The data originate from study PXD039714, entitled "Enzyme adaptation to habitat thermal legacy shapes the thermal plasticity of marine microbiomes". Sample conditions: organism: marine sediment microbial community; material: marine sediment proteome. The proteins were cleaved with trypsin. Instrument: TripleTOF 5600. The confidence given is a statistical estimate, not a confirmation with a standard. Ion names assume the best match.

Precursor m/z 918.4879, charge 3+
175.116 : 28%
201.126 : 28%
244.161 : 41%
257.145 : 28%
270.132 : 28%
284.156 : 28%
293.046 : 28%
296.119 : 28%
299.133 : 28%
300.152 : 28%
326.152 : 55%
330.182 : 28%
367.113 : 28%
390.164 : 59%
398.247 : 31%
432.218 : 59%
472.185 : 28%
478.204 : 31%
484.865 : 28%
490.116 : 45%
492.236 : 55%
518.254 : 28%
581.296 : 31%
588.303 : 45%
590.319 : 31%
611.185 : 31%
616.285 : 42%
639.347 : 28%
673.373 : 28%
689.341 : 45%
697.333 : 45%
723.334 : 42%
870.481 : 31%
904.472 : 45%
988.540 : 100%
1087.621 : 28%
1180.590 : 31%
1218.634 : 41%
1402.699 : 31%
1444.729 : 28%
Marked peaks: y1 (175.116); b5 (492.236); y6 (590.319); b9 (870.481); y10 (988.540); y11 (1087.621)
Candidate peptides:
#1 SGLYAPPALPSGLGAEGAGVVEAVGSAVTR 0.60
#2 something else 0.40
Precursor neutral mass: 2752.442 Da